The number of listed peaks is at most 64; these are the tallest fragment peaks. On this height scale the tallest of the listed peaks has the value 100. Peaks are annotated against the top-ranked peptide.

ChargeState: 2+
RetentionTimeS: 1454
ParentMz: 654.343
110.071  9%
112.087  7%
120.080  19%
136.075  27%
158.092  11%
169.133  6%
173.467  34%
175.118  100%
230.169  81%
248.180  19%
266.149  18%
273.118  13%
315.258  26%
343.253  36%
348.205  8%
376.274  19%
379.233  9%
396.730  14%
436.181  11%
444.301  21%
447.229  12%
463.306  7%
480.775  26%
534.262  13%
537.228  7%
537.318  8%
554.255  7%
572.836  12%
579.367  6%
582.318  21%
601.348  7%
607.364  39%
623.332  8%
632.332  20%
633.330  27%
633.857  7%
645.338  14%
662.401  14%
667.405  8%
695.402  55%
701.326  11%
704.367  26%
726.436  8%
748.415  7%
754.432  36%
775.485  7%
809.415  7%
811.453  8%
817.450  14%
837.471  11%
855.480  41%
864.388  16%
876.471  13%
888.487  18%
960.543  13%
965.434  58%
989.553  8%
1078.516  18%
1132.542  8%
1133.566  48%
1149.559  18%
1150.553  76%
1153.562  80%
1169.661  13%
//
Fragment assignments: 175.118 = y1 +R, 554.255 = y4 +TYD, 701.326 = y5 +F, 864.388 = y6 +Y, 965.434 = y7 +T, 343.253 = b1 +[TMT6plex]-I, 444.301 = b2 +T, 607.364 = b3 +Y, 754.432 = b4 +F, 855.480 = b5 +T, 1133.566 = b7 +YD, 158.092 = y1-NH3, 273.118 = y2-NH3, 436.181 = y3-NH3, 537.228 = y4-NH3, 837.471 = b5-H2O, 315.258 = a1, 579.367 = a3, 726.436 = a4, 645.338 = prec-H2O²⁺, 112.087 = imm. R-NH3, 120.080 = imm. F, 136.075 = imm. Y, 230.169 = intact tag
Assignment: [TMT6plex]-ITYFTYDR
Assignment confidence: 99%
PTMs: a TMT 6/10/11-plex tag on the N-terminus | Calculated monoisotopic mass: 1306.6760 Da | Matched intensity: 48% | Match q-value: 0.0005 | Organism: Chaetomium thermophilum | Neutral mass: 1306.671 Da
Probable second peptide in the scan: [TMT6plex]-HSGALPPAIALAVSGGASR, charge 3, m/z 654.37; its peaks: 447.229 = y5, 534.262 = y6, 582.318 = b4, 633.330 = y7, 695.402 = b5, 704.367 = y8, 817.450 = y9, 888.487 = y10, 960.543 = b8, 1169.661 = y13

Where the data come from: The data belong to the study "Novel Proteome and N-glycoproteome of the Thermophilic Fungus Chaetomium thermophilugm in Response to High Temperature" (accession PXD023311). This sample is of Thermochaetoides thermophila origin. Sample details: strain: CGMCC 3.17990; material: mycelium; medium: CCM medium; time: 3 days growth; temperature: 30, 50 and 55 °C mixed in one TMT set; fraction: 16. Digestion enzyme: trypsin. Data were collected with HCD fragmentation on Q Exactive Plus.